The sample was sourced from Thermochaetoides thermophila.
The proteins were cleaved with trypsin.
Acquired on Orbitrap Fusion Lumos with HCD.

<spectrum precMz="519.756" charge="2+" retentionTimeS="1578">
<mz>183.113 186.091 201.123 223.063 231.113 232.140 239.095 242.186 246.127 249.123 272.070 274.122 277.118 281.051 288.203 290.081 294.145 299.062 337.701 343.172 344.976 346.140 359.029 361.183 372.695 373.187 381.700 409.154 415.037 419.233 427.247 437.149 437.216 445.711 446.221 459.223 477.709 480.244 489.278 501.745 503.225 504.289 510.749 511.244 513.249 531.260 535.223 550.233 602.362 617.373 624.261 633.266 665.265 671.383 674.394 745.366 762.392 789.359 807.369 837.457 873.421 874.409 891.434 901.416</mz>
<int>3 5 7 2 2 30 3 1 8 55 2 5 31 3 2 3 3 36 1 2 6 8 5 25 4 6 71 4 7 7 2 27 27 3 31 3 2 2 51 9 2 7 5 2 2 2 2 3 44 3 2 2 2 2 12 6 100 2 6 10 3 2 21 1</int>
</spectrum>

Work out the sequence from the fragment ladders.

Precursor record: m/z 519.756 | charge 2+ | neutral mass 1037.497 Da.

y ladder (C-terminus first), start = water + proton (19.018):
y2 232.140: +213.122 = possibly G + R, or N + V (order not shown)
y3 361.183: +129.043 = E
y4 489.278: +128.095 = K
y5 602.362: +113.084 = L/I
y6 762.392: +160.030 = C(+57.02)
y7 891.434: +129.042 = E
Last y -> MH+ (whole peptide): 147.07 = F

With a proton (1.007) as the starting point, the b ladder from the N-terminus reads:
b2 277.118: +276.111 = possibly E + F (order not shown)
b3 437.149: +160.031 = C(+57.02)
b4 550.233: +113.084 = L/I
b6 807.369: +257.136 = possibly A + W, or E + K, or R + T (order not shown)
MH+ less water exceeds the last b ion by 213.13, corresponding to possibly G + R, or N + V (order not shown)

These singly charged ions give only part of the sequence: FEC(+57.02)LKE<213.122>. L stands for leucine or isoleucine, which have the same mass.

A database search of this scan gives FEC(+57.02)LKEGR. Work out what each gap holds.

GR accounts for the 213.122 gap (calc. 213.123).
Its calculated mass is 1037.496 Da, and the precursor gives 1037.497.

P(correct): 99%
Identified fragments:
| m/z | ion |
|---|---|
| 762.392 | y6 |
| 381.700 | y6²⁺ |
| 249.123 | a2 |
| 489.278 | y4 |
| 602.362 | y5 |
| 277.118 | b2 |
| 446.221 | y7²⁺ |
| 232.140 | y2 |
| 437.149 | b3 |
| 437.216 | y7-H2O²⁺ |
| 361.183 | y3 |
| 891.434 | y7 |
| 246.127 | internal-C(+57.02)L-CO |
| 745.366 | y6-NH3 |
| 373.187 | y6-NH3²⁺ |
| 807.369 | b6 |
| 510.749 | prec-H2O²⁺ |
| 274.122 | internal-C(+57.02)L |
| 372.695 | y6-H2O²⁺ |
| 409.154 | a3 |
| 550.233 | b4 |
| 290.081 | internal-EC(+57.02) |
| 873.421 | y7-H2O |
| 511.244 | prec-NH3²⁺ |
| 531.260 | internal-EC(+57.02)LK |
| 272.070 | internal-EC(+57.02)-H2O |
| 343.172 | y3-H2O |
| 874.409 | y7-NH3 |
| 789.359 | b6-H2O |
| 242.186 | internal-LK |